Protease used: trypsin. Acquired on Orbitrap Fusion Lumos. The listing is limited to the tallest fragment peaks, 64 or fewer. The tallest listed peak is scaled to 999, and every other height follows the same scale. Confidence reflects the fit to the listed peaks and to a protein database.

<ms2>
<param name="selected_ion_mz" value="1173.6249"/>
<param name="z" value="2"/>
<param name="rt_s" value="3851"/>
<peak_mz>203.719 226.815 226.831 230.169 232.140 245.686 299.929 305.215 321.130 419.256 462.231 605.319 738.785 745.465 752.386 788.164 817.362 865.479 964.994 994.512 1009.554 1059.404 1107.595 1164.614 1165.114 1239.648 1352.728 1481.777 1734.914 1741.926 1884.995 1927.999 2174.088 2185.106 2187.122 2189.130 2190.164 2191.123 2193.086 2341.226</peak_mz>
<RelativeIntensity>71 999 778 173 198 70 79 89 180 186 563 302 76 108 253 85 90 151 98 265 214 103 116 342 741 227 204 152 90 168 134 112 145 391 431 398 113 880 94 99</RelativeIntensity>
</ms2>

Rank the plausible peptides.
1. (+304.21)-NGEFIEITEK(+304.21)DTEGR (confidence 99%)

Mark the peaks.
232.140 y2+ | 305.215 tag ion | 419.256 b1+ | 462.231 y4+ | 605.319 b3+ | 752.386 b4+ | 865.479 b5+ | 994.512 b6+ | 1009.554 y6+ | 1107.595 b7+ | 1164.614 prec-H2O++ | 1165.114 prec-NH3++ | 1239.648 y8+ | 1352.728 y9+ | 1481.777 y10+ | 1741.926 y12+ | 1884.995 b11+ | 1927.999 y14+

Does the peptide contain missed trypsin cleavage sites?
The count is 1, after K10.